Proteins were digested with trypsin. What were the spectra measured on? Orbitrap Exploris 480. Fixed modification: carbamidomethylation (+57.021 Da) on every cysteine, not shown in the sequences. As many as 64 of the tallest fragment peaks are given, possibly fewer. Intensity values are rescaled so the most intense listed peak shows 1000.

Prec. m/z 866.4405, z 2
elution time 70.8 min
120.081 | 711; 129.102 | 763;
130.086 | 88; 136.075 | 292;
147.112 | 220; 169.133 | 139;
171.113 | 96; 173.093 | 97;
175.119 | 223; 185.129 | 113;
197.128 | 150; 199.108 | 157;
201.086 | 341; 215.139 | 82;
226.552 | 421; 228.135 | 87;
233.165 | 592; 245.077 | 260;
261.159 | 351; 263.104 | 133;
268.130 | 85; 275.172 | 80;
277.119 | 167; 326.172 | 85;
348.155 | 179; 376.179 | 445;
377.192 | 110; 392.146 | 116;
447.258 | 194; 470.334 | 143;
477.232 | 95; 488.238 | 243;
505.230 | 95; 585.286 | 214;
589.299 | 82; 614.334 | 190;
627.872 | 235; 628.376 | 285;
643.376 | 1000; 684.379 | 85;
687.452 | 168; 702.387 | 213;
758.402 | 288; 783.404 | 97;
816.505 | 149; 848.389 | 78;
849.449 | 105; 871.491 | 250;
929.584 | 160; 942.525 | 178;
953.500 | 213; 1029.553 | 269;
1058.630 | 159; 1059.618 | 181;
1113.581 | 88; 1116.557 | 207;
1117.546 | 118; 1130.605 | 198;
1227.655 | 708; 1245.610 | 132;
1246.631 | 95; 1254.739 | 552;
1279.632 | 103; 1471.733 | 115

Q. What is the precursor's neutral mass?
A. Take the m/z, subtract 1.00728, multiply what remains by 2, and you get 1730.866 Da.

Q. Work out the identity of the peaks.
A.
- 643.376: y(6)+
- 129.102: y(1)-H2O+
- 120.081: Imm-F
- 1227.655: y(12)+
- 233.165: a(2)+
- 261.159: b(2)+
- 758.402: y(7)+
- 1029.553: y(10)+
- 871.491: y(8)+
- 147.112: y(1)+
- 585.286: internal PTSALD
- 1130.605: y(11)+
- 447.258: y(4)+
- 614.334: y(12)++
- 942.525: y(9)+
- 392.146: internal FDE
- 1471.733: y(14)+
- 505.230: b(4)+
- 477.232: a(4)+
- 1113.581: y(11)-NH3+
- 130.086: y(1)-NH3+
- 326.172: internal LDP
- 275.172: y(2)+

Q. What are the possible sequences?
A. LFDEPTSALDPVATQK, 0.99

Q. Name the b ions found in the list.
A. b2 and b4.

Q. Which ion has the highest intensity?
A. The peak at m/z 643.376 is assigned to y(6)+, which represents the last 6 residues (PVATQK), charge 1+.